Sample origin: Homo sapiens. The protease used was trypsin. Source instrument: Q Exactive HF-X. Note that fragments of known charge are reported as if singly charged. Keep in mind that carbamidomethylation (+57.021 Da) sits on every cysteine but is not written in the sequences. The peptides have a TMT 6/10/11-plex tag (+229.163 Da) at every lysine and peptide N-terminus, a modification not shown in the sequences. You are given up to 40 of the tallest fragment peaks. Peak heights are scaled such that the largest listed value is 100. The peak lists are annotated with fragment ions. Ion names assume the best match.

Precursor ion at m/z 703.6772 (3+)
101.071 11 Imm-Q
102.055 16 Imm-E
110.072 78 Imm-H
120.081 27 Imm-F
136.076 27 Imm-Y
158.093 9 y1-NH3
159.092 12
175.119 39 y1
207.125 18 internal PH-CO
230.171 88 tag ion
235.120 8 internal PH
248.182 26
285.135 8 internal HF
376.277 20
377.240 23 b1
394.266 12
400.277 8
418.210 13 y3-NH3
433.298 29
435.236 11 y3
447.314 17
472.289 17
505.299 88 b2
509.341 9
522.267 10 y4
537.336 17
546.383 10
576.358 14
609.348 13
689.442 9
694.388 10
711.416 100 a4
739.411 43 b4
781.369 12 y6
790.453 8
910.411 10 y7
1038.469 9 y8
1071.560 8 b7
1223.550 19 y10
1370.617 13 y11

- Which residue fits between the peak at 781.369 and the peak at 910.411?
  The two peaks differ by 129.042; this matches glutamate (E), residue mass 129.043.

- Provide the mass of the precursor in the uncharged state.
  The value is 2108.010 Da, the product of (m/z − 1.00728) and 3.

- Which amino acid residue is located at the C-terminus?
  Arginine (R).

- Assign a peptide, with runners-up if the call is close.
  FQPHFGQQECVSPYR
ID confidence: firm
Competing matches: none close

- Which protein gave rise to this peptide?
  Adenomatous polyposis coli protein (APC, P25054), residues 1089 to 1103.